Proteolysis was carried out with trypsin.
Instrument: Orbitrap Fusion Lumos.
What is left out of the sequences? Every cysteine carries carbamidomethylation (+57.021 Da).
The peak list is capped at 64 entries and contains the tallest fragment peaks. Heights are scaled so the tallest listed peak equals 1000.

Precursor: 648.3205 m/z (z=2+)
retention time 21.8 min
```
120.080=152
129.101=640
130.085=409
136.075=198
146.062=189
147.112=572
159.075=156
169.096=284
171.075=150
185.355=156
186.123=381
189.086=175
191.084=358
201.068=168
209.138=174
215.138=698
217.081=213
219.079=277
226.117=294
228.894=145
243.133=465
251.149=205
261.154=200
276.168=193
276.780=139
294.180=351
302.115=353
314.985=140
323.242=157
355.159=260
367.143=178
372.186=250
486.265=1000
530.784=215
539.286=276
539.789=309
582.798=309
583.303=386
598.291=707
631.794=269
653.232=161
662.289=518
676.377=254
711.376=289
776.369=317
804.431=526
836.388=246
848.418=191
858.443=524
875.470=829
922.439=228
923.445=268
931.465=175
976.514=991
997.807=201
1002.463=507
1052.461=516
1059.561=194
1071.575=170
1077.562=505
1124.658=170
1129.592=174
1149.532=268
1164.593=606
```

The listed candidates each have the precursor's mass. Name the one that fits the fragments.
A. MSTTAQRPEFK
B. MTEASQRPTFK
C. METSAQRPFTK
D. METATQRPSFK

Candidate A, MSTTAQRPEFK. Matched b and y ions stand at 14 for A, 6 for B, 4 for C and 7 for D.

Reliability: 99%
Peak annotations: y1 (147.112); y2 (294.180); y5 (676.377); y6 (804.431); y7 (875.470); y8 (976.514); y9 (1077.562); y9^2+ (539.286); y10 (1164.593); y10^2+ (582.798); b2 (219.079); b7 (776.369); b9 (1002.463); b10 (1149.532); y1-18 (129.101); y1-17 (130.085); y2-18 (276.168); y7-17 (858.443); y9-18 (1059.561); b2-18 (201.068); b3-18 (302.115); a2 (191.084); internal ST-18 (171.075); internal ST (189.086); imm. F (120.080); y9^2+ 13C (539.789); y10^2+ 13C (583.303)